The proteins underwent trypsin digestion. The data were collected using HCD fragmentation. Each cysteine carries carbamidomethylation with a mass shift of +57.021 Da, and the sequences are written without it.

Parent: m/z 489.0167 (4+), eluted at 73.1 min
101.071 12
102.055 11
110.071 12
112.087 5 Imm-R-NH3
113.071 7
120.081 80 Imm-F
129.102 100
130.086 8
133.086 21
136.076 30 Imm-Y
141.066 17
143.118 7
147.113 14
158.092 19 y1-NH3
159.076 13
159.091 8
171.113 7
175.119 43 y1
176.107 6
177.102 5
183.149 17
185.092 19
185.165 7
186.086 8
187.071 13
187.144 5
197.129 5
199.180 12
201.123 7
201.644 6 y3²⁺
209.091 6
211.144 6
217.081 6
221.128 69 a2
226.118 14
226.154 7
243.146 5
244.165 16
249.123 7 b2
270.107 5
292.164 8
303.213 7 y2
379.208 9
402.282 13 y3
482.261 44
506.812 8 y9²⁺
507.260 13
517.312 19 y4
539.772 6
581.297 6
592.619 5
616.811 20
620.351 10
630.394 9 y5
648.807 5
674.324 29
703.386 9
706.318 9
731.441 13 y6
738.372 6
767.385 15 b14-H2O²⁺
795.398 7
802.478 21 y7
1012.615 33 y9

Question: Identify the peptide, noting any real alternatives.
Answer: TFNATDYKPIATIDVKR
ID confidence: 99%
Also possible: n/a

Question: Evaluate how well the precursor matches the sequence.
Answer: The mass error is +0.5 ppm, as the calculated m/z is 489.0165.

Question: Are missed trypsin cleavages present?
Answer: 1 missed: after K16.

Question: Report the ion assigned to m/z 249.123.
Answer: The ion b2 accounts for m/z 249.123: the first 2 residues (TF), charge 1+.

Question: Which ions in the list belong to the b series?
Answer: b2.